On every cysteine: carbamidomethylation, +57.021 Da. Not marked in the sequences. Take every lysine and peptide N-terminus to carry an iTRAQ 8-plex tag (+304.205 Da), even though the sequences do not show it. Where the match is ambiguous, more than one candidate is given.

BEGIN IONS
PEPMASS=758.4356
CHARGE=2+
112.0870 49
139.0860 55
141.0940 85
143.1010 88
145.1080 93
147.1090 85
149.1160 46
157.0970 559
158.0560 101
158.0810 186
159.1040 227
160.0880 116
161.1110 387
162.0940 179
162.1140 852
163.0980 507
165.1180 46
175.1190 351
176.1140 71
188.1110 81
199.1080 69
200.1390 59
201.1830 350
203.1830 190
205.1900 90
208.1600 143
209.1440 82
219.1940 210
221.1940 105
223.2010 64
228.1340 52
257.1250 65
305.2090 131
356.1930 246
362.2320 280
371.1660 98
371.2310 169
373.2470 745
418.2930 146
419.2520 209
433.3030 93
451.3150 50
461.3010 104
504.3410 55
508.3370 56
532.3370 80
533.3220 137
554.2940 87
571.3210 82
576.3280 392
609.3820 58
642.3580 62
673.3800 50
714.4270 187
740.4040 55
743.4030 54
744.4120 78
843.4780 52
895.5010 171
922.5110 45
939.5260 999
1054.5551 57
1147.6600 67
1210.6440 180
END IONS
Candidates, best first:
  GVDPVTAPTPTR with an M+1 precursor [strong]
PTMs: only the fixed ones; Molecular formula: C59[13C]7H111N18[15N]O21; Monoisotopic mass: 1513.8407 Da; Share of listed intensity explained: 28%; Bonds covered: 8 of 11; Observed mass: 1514.857 Da (M+1 peak); Order not shown by the fragments: P8-T11
Marked peaks: 112.0870 imm(R-NH3), 175.1190 y1, 356.1930 y3-NH3, 362.2320 b1, 433.3030 a2, 461.3010 b2, 554.2940 y5-NH3, 571.3210 y5, 576.3280 b3, 642.3580 y6, 673.3800 b4, 743.4030 y7, 744.4120 y7 isotope, 922.5110 y9-NH3, 939.5260 y9, 1054.5551 y10

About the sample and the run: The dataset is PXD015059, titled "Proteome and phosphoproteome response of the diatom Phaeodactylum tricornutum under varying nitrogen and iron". Biological source: Phaeodactylum tricornutum. The sample: material: cells. Proteolysis was carried out with trypsin. Which instrument? LTQ Orbitrap Velos.